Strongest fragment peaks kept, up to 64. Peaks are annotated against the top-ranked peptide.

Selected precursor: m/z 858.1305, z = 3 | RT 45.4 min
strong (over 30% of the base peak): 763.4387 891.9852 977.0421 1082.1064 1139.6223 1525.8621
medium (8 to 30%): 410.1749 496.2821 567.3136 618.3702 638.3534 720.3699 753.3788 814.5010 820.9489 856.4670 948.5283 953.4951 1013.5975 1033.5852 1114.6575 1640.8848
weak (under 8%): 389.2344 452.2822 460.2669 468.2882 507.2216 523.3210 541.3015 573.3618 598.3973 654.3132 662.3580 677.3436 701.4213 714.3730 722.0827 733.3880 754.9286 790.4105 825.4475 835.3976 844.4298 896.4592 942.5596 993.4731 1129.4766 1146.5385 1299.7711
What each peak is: 389.2344 -> y3+ +EIK, 573.3618 -> y5+ +LA, 701.4213 -> y6+ +Q, 814.5010 -> y7+ +L, 942.5596 -> y8+ +Q, 1013.5975 -> y9+ +A, 1114.6575 -> y10+ +T, 1299.7711 -> y11+ +K[+57.0215], 1525.8621 -> y13+ +PE, 763.4387 -> y13++, 1640.8848 -> y14+ +D, 820.9489 -> y14++, 856.4670 -> y15++ +A, 891.9852 -> y16++ +A, 948.5283 -> y17++ +L, 977.0421 -> y18++ +G, 1033.5852 -> y19++ +L, 1082.1064 -> y20++ +P, 1139.6223 -> y21++ +D, 410.1749 -> b3+ +FFD, 507.2216 -> b4+ +P, 790.4105 -> b7+ +LGL, 754.9286 -> y13-NH3++, 523.3210 -> internal PLGLAA
Top hit: FFDPLGLAADPEK[+57.0215]TAQLQLAEIK, probability 90%
Formula: C118H186N28O36; Monoisotopic mass: 2571.3585 Da; Bonds covered: 17 of 22; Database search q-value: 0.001; Measured neutral mass: 2571.370 Da; Residues whose order the peaks leave open: P11-E12, L19-A20, E21-K23

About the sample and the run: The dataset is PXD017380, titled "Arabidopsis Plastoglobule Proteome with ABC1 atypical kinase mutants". Sample organism: Arabidopsis thaliana. Sample details: strain: Col-0; time: 2.5 weeks growth; medium: soil, 16 hour photoperiod. Protein digestion was performed with trypsin. What were the spectra measured on? Q Exactive.